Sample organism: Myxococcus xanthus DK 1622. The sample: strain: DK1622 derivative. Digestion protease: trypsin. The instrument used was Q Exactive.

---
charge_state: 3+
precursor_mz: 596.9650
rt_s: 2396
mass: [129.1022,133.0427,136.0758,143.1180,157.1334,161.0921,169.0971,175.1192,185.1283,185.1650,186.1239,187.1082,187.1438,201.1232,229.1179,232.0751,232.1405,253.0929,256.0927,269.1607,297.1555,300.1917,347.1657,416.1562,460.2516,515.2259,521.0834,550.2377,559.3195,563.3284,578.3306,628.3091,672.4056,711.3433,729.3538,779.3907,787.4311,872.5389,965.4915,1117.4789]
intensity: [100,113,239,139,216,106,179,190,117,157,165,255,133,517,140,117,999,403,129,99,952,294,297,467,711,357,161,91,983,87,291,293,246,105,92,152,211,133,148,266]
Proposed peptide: DHYVLTDGTDIVIDGR
Chance of being right: 99%
Formula: C77H121N21O28
Precursor mass error: +2.3 ppm
Intensity explained: 61%
Bonds covered: 12 of 15
Taxon: Myxococcus xanthus
Neutral mass: 1787.873 Da
Explained peaks:
175.12,y1
232.14,y2
347.17,y3
460.25,y4
559.32,y5
672.41,y6
787.43,y7
253.09,b2
416.16,b3
515.23,b4
628.31,b5
729.35,b6
1117.48,b10
711.34,b6-18
550.24,b10-18^2
201.12,int DI-28
229.12,int DI
136.08,Y immonium